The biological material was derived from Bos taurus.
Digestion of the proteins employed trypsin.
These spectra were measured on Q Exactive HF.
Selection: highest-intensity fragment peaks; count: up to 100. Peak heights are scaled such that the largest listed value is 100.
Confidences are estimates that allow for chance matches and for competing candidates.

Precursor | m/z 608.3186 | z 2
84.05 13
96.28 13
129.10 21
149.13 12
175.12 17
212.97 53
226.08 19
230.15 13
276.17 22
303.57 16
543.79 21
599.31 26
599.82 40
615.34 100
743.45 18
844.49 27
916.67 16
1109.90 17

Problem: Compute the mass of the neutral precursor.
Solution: 1214.623 Da [(m/z − 1.00728) × 2].

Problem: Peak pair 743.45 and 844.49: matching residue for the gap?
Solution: The two peaks differ by 101.04; this matches threonine (T), residue mass 101.05.

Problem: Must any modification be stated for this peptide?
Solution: Negative.

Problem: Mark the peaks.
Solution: 84.05 (immonium E-H2O); 175.12 (y1); 226.08 (b2-H2O); 276.17 (y2); 543.79 (y9++); 599.31 (parent-H2O++); 599.82 (parent-NH3++); 615.34 (y5); 743.45 (y6); 844.49 (y7)

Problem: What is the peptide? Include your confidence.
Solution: ENQTKPLETR, almost certain

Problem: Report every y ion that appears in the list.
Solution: y1, y2, y5, y6, y7 and y9.